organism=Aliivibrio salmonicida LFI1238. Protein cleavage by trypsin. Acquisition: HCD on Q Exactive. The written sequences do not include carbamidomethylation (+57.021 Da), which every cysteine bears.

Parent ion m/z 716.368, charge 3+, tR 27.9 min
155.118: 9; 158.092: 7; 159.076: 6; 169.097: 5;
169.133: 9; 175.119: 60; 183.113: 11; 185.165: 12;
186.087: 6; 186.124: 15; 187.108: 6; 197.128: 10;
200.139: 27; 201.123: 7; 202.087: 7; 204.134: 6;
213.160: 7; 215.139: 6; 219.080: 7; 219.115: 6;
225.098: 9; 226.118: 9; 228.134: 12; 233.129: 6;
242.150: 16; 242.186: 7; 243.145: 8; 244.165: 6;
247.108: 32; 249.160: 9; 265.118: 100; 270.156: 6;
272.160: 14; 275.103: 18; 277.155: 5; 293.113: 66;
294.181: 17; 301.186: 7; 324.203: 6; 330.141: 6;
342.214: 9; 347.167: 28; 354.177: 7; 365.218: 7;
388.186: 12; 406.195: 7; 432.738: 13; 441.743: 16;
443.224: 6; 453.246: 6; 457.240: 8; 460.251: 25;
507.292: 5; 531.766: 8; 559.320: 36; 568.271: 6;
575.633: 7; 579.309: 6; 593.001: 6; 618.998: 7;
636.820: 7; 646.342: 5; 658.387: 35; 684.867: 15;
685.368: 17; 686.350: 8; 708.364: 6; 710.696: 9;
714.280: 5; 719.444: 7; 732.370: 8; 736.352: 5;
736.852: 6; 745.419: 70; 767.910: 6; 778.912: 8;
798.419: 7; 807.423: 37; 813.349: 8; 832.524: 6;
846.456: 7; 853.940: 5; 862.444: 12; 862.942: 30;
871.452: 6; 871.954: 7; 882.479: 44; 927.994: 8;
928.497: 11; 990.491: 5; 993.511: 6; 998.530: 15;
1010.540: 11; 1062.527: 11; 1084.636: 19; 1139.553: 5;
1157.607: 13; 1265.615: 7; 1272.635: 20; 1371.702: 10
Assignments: 175.119: y1+, 347.167: y3+, 460.251: y4+, 559.320: y5+, 658.387: y6+, 745.419: y7+, 882.479: y8+, 441.743: y8++, 1010.540: y9+, 1157.607: y10+, 579.309: y10++, 1272.635: y11+, 636.820: y11++, 1371.702: y12+, 686.350: y12++, 778.912: y14++, 807.423: y15++, 871.452: y16++, 927.994: y17++, 618.998: y17+++, 293.113: b2+, 406.195: b3+, 990.491: b9+, 1265.615: b11+, 158.092: y1-NH3+, 330.141: y3-NH3+, 443.224: y4-NH3+, 432.738: y8-H2O++, 993.511: y9-NH3+, 798.419: y15-H2O++, 862.444: y16-H2O++, 862.942: y16-NH3++, 275.103: b2-H2O+, 388.186: b3-H2O+, 736.352: b13-H2O++, 265.118: a2+, 710.696: precursor-NH3+++, 169.097: SV-H2O internal, 185.165: VI-CO internal, 186.087: QG internal, 186.124: GK internal, 187.108: SV internal, 213.160: VI internal, 225.098: HS internal, 242.150: LQ internal, 243.145: GGK internal, 249.160: YL-CO internal, 277.155: YL internal, 342.214: GGKV internal, 736.852: b13-H2O++ isotope, 871.954: y16++ isotope, 928.497: y17++ isotope
Candidate sequences:
  EYLQGGKVDFQHSVVIGDR (prob. 99%)
Modifications: none
Formula: C95H147N27O30
Matched intensity: 67%
Cleavages seen: 15 of 18
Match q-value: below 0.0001